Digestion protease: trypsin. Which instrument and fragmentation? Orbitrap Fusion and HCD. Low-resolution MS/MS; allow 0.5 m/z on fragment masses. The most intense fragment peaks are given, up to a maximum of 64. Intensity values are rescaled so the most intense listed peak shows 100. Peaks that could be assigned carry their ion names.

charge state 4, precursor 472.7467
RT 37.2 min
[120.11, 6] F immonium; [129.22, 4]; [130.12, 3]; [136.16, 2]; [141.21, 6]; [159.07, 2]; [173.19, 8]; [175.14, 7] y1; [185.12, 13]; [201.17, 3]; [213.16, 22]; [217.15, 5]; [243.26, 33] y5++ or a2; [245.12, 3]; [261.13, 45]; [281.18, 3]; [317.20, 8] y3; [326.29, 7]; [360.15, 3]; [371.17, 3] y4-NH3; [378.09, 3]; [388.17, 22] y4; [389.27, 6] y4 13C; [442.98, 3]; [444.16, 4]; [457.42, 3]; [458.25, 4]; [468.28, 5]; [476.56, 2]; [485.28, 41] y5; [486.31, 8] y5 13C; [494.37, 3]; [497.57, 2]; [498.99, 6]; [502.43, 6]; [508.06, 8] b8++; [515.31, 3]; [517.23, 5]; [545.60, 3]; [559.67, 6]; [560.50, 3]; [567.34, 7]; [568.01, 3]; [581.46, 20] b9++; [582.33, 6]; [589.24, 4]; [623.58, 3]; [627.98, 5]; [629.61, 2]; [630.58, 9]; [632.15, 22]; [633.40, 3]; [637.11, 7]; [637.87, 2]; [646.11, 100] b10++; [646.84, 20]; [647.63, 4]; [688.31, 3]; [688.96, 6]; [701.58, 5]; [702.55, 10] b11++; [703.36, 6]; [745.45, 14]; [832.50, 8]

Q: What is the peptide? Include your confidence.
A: NRVEREETFELPAAAR (99%)

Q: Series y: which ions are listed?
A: y1, y3, y4 and y5.

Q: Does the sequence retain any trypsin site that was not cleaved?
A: n = 2; after R2 and R5.

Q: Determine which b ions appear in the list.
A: b8, b9, b10 and b11.